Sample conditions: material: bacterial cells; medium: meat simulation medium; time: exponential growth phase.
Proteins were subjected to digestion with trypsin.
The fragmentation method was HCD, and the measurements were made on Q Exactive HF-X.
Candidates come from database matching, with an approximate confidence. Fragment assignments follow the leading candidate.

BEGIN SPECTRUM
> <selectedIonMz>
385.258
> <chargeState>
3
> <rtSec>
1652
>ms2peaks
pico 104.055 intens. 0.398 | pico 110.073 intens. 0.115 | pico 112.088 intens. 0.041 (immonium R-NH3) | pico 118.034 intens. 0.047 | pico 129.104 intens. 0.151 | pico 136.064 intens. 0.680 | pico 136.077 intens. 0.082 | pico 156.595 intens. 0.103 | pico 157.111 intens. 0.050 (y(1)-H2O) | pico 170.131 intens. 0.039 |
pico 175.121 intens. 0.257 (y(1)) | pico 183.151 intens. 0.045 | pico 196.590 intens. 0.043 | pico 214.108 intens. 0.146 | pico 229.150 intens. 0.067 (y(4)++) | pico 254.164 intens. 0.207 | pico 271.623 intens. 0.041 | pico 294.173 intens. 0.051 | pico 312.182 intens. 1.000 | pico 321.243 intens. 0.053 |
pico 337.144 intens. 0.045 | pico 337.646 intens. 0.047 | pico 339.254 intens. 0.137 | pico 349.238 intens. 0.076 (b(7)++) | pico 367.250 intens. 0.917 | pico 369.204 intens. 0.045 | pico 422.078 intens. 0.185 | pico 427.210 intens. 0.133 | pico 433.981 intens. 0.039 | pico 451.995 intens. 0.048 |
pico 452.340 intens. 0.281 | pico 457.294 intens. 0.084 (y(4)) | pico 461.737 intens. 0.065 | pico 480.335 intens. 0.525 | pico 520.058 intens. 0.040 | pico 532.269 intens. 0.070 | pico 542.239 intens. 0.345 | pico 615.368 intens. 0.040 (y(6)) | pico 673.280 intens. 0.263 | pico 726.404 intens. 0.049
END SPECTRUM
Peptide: KVIVVSAPGKR - 90%
Chemical formula: C52H96N16O13
Share of listed intensity explained: 9%
Backbone bonds with an ion: 3 of 10
Neutral mass: 1152.752 Da
Further peaks fit a co-eluting peptide: RPIIMDDHR, charge 3, m/z 384.88; its peaks: b(2) 254.164, y(2) 312.182, b(3) 367.250, y(3) 427.210, b(4) 480.335, y(4) 542.239, y(5) 673.280, b(6) 726.404